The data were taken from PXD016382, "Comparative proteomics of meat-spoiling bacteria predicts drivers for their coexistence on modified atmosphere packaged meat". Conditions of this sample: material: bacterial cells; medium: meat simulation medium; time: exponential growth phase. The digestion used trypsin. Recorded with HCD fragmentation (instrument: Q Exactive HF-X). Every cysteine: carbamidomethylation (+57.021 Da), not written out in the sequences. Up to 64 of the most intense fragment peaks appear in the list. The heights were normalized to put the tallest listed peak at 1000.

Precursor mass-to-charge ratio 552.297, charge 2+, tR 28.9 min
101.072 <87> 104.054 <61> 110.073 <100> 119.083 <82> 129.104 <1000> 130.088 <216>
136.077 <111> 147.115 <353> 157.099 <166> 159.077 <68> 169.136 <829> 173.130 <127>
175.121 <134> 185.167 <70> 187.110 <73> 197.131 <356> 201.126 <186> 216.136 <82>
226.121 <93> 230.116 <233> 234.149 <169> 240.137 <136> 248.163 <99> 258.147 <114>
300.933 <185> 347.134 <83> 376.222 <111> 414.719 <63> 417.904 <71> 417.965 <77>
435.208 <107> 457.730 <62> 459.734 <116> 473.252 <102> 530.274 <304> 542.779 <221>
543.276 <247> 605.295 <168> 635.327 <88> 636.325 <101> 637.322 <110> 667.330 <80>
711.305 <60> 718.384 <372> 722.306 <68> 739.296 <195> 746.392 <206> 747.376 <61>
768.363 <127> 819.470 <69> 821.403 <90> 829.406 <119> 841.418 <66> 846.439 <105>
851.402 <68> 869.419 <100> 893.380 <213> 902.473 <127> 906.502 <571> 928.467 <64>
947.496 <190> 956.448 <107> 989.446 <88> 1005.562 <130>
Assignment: GVTQLNDGATK
Confidence: 0.99
Modified residues: none; Elemental formula: C45H78N14O18; Monoisotopic mass: 1102.5619 Da; Intensity explained: 35%; Cleavages seen: 7 of 10; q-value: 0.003; Protein's organism: Carnobacterium maltaromaticum; Measured neutral mass: 1102.579 Da; Cleavage: one end was not made by the enzyme; Stretches of unproven order: G1-V2, N6-D7, G8-A9
Peak identities:
immonium Q	101.072
a_2	129.104
y_1-NH3	130.088
y_1	147.115
b_2	157.099
internal GAT	230.116
b_3-H2O	240.137
y_2	248.163
b_3	258.147
y_4	376.222
y_8-H2O(2+)	414.719
y_6	605.295
y_7	718.384
b_8-NH3	768.363
y_8-NH3	829.406
y_8	846.439
y_9	947.496